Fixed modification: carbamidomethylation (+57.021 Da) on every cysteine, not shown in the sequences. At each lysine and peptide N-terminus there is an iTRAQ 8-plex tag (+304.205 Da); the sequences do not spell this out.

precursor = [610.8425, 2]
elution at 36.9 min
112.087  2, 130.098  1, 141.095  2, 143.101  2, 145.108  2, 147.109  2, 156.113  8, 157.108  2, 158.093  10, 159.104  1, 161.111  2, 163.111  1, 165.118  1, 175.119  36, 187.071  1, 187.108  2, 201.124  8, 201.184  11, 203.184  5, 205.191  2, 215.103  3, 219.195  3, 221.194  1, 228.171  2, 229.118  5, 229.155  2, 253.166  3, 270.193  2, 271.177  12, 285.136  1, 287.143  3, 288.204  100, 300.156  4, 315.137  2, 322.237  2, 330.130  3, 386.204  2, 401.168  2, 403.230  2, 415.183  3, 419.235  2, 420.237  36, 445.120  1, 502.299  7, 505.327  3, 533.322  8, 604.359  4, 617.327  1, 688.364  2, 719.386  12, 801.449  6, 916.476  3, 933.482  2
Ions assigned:
* 175.119 = y1
* 288.204 = y2
* 403.230 = y3
* 502.299 = y4
* 617.327 = y5
* 688.364 = y6
* 801.449 = y7
* 420.237 = b1
* 533.322 = b2
* 604.359 = b3
* 719.386 = b4
* 933.482 = b6
* 157.108 = y1-H2O
* 158.093 = y1-NH3
* 270.193 = y2-H2O
* 271.177 = y2-NH3
* 386.204 = y3-NH3
* 505.327 = a2
* 187.071 = internal AD
* 187.108 = internal DV-CO
* 201.124 = internal DL-CO
* 215.103 = internal DV
* 229.118 = internal DL
* 300.156 = internal LAD
* 330.130 = internal DVD
* 401.168 = internal ADVD
* 112.087 = immonium R-NH3
Interpretation: DLADVDLR (0.99)
Monoisotopic mass: 1219.6715 Da | Precursor mass error: -0.9 ppm | Matched intensity: 81% | Bond coverage: 7 of 7 | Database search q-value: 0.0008 | Neutral mass: 1219.670 Da | Residues the ladder does not order: none

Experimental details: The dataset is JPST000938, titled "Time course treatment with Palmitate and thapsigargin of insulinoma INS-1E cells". Sample species: Rattus rattus. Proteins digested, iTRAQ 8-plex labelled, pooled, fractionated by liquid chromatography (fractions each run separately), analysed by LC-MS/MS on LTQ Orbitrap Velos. Recorded for this sample: material: INS-1E insulinoma cells; strain: INS-1E. The proteins underwent trypsin digestion. For these measurements the instrument was LTQ Orbitrap Velos and fragmentation was done by HCD.